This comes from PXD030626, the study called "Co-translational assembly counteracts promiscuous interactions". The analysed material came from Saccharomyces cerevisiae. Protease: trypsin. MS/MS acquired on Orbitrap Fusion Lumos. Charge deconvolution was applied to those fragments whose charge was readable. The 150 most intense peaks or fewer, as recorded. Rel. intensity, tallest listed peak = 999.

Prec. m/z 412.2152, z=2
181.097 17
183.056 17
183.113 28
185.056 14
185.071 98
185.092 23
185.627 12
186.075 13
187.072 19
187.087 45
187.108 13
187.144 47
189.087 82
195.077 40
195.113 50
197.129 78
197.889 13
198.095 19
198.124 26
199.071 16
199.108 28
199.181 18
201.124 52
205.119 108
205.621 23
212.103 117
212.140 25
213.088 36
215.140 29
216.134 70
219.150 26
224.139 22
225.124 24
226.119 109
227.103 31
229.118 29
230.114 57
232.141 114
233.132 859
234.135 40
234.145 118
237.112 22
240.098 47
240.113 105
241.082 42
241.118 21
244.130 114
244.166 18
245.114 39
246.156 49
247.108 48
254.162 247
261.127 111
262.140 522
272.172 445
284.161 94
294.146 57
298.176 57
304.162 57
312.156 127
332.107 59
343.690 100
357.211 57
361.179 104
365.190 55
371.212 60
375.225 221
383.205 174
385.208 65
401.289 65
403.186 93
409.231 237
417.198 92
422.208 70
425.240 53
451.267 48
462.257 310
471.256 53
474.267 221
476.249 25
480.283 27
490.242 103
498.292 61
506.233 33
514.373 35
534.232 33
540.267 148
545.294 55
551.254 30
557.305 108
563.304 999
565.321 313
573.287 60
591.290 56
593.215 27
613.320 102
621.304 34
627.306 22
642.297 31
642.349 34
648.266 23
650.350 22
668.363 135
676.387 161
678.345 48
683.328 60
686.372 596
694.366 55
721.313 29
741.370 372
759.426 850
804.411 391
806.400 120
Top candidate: M[Oxidation]ITSLDK - very high
Mass error: +0.2 ppm
Backbone bonds with an ion: 5 of 6
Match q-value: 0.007
Protein match: ARF guanine-nucleotide exchange factor 2 (GEA2, P39993)
Position in protein: 837-843
Protein's organism: Saccharomyces cerevisiae
Neutral mass: 822.416 Da
Residues whose order the peaks leave open: D6-K7
Fragment assignments:
b2-CH4SO 197.129
a2 233.132
a2 iso1 234.135
y2-H2O 244.130
y2-NH3 245.114
b2 261.127
y2 262.140
b3-CH4SO 298.176
y3-H2O 357.211
y3 375.225
b4-CH4SO 385.208
int(TSLD) 417.198
y4 462.257
b5-CH4SO 498.292
y5-H2O 545.294
y5 563.304
b6-CH4SO 613.320
y6 676.387